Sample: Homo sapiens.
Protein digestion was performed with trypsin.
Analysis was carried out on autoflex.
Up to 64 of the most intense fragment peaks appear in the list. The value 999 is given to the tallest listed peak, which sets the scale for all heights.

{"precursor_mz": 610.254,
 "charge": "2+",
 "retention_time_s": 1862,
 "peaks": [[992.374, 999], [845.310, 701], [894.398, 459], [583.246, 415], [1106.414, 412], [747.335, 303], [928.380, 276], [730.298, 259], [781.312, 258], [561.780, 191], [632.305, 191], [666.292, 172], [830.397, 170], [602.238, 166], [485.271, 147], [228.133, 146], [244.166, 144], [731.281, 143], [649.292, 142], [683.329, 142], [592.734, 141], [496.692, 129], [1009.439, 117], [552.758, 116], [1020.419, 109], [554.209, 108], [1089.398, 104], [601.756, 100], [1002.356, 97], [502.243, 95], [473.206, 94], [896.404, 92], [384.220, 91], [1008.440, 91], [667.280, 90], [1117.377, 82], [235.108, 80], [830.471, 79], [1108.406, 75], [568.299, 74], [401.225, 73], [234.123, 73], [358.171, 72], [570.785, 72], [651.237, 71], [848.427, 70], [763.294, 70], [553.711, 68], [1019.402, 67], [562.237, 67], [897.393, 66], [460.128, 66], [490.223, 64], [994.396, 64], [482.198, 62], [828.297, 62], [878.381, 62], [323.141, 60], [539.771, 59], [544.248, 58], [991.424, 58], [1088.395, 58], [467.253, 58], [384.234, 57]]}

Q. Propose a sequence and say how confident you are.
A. LNFDM(ox)TAS(ph)PK - high, 99%

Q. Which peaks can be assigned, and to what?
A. y2 at 244.166, y4 at 482.198, y5 at 583.246, y7 at 845.310, y8 at 992.374, y8²⁺ at 496.692, y9 at 1106.414, y9²⁺ at 553.711, b2 at 228.133, b4 at 490.223, y4-H3PO4 at 384.220, y5-H3PO4 at 485.271, y6-H3PO4 at 632.305, y7-H3PO4 at 747.335, y7-CH4SO at 781.312, y8-H3PO4 at 894.398, y8-CH4SO at 928.380, y9-H3PO4 at 1008.440, y9-H2O at 1088.395, y9-NH3 at 1089.398, b3-NH3 at 358.171, b4-NH3 at 473.206, b8-H3PO4 at 878.381

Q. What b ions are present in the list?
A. b2 and b4.